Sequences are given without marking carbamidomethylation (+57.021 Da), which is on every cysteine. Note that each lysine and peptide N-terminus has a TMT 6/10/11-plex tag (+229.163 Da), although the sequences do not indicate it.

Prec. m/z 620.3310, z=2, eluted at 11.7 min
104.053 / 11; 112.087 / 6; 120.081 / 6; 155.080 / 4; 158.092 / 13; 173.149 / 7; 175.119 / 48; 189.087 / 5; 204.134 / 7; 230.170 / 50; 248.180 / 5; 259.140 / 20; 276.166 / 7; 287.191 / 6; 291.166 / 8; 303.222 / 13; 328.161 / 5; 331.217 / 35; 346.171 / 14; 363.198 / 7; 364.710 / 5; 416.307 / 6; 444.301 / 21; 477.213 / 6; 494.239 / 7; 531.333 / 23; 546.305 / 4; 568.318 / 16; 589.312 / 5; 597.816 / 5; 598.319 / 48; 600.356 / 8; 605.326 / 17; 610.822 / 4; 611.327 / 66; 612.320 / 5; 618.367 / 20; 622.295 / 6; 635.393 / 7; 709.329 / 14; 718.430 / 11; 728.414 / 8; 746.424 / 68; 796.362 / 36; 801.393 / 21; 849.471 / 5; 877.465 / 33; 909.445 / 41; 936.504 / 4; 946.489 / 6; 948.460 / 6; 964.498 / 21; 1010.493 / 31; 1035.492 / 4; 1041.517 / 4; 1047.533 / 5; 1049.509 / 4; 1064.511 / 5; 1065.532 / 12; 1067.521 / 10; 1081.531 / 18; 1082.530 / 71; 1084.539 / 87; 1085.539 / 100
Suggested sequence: TLSSQMSTR
Certainty: 99%
Formula: C47[13C]4H91N14[15N]O18S; Calculated mass: 1238.6492 Da; Share of listed intensity explained: 55%; Backbone bonds with an ion: 8 of 8; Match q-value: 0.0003; Protein: Endoplasmic reticulum chaperone BiP (CTHT_0044200, G0S916); Residues: 308-316; Neutral mass: 1238.647 Da; Order not fixed by the main ion series: none
Marked peaks:
104.053  M immonium
112.087  R-NH3 immonium
158.092  y1-NH3
175.119  y1
189.087  internal ST
230.170  intact tag
259.140  y2-NH3
276.166  y2
303.222  a1
331.217  b1
346.171  y3-NH3
363.198  y3
416.307  a2
444.301  b2
477.213  y4-NH3
494.239  y4
531.333  b3
600.356  b4-H2O
611.327  p-H2O^2
618.367  b4
622.295  y5
709.329  y6
718.430  a5
728.414  b5-H2O
746.424  b5
796.362  y7
849.471  a6
877.465  b6
909.445  y8
936.504  a7
946.489  b7-H2O
964.498  b7
1047.533  b8-H2O

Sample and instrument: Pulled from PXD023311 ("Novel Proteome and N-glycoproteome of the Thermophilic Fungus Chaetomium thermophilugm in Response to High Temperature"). Species sampled: Thermochaetoides thermophila. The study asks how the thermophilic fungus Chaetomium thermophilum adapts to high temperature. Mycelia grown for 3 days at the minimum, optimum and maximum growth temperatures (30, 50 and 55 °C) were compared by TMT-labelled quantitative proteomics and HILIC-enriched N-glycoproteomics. Conditions of this sample: strain: CGMCC 3.17990; material: mycelium; medium: CCM medium; time: 3 days growth; temperature: 30, 50 and 55 °C mixed in one TMT set; fraction: 1. For digestion, trypsin was used. Mass spectrometer: Q Exactive Plus. Fragmentation method: HCD.